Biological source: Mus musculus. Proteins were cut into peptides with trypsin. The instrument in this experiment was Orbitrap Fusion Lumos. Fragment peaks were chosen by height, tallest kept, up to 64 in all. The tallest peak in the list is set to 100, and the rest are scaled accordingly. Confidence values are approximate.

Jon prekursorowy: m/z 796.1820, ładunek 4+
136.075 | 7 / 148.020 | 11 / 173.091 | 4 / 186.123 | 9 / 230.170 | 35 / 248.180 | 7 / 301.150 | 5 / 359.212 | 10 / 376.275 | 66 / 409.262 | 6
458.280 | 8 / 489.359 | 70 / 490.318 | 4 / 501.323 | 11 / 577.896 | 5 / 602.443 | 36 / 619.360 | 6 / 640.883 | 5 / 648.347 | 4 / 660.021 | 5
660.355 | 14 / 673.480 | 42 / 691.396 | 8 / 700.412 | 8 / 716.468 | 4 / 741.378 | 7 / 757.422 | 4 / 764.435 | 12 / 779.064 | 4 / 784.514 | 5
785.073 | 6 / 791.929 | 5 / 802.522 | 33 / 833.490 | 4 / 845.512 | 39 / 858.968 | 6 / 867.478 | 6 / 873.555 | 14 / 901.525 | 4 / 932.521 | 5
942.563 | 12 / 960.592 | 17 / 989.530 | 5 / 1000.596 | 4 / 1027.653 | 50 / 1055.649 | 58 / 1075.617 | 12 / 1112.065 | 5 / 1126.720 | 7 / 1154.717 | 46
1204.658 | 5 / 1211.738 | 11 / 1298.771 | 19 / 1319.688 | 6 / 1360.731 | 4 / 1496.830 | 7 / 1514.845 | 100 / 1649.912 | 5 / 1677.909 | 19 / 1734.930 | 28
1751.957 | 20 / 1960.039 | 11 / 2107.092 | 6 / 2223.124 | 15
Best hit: EK[TMT6plex]EPIVGSTDYGK[TMT6plex]DEDSAEALLK[TMT6plex]
Estimated probability: 99%
Could also be: none close
Mods: a TMT 6/10/11-plex tag on K2, a TMT 6/10/11-plex tag on K13 and a TMT 6/10/11-plex tag on K23; Chemical formula: C131[13C]12H232N29[15N]3O48; Theoretical neutral mass: 3180.7010 Da; Precursor error: -0.7 ppm; Bonds covered: 10 of 22; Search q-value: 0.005; Protein: Spectrin alpha chain, non-erythrocytic 1 (Sptan1, P16546); Location: 908-930; Protein's organism: Mus musculus; Neutral mass: 3180.699 Da; Residues the ladder does not order: E1-K13
Fragment matches:
ion	m/z
immonium Y	136.075
tag ion	230.170
y1	376.275
y2	489.359
y3	602.443
b14^3	660.021
y4	673.480
b16^3	741.378
y5-H2O	784.514
p-NH3^4	791.929
y5	802.522
y12-NH3^2	858.968
y6	873.555
y7	960.592
b14^2	989.530
y8	1075.617
y9	1204.658
y10	1319.688
b14-H2O	1960.039
b15	2107.092